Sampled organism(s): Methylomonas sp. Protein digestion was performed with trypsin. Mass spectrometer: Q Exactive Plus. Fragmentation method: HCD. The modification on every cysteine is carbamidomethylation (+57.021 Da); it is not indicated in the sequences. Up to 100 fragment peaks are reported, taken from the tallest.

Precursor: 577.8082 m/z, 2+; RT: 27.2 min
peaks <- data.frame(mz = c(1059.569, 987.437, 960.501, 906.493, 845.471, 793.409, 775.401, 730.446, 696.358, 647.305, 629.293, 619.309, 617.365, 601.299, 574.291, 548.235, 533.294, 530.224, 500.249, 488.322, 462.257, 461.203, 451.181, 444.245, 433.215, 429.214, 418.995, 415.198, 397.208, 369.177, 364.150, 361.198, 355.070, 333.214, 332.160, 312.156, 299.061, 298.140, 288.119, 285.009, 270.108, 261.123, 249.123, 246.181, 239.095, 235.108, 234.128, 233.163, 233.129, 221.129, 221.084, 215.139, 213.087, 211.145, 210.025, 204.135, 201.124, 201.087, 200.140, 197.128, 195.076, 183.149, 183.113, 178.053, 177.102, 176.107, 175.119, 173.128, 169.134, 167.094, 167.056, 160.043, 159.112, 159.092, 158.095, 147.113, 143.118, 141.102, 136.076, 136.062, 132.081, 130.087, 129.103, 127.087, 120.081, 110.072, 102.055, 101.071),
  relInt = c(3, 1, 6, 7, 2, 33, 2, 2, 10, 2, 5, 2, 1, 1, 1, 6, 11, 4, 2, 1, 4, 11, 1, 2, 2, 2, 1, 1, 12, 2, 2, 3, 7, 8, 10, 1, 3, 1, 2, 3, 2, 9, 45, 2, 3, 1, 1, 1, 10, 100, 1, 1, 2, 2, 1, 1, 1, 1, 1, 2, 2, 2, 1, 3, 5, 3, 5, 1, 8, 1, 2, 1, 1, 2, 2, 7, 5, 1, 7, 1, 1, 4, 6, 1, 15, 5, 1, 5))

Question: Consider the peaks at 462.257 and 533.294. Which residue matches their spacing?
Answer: A residue mass of 71.037, that of alanine (A), matches the observed gap of 71.037.

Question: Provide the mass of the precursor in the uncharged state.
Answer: 1153.602 Da, i.e. (m/z − 1.00728) × 2.

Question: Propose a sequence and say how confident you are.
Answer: TFLPYAESVK (confidence 0.99)

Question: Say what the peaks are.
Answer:
| m/z | ion |
|---|---|
| 102.06 | Imm-E |
| 120.08 | Imm-F |
| 129.10 | y1-H2O |
| 130.09 | y1-NH3 |
| 136.08 | Imm-Y |
| 147.11 | y1 |
| 183.15 | internal LP-CO |
| 201.09 | internal AE |
| 211.15 | internal LP |
| 221.13 | a2 |
| 233.13 | internal PY-CO |
| 235.11 | internal YA |
| 246.18 | y2 |
| 249.12 | b2 |
| 261.12 | internal PY |
| 270.11 | internal AES-H2O |
| 288.12 | internal AES |
| 332.16 | internal PYA |
| 333.21 | y3 |
| 364.15 | internal YAE |
| 397.21 | y7(2+) |
| 444.25 | y4-H2O |
| 451.18 | internal YAES |
| 461.20 | internal PYAE |
| 462.26 | y4 |
| 533.29 | y5 |
| 548.24 | internal PYAES |
| 647.31 | internal PYAESV |
| 696.36 | y6 |
| 775.40 | y7-H2O |
| 793.41 | y7 |
| 906.49 | y8 |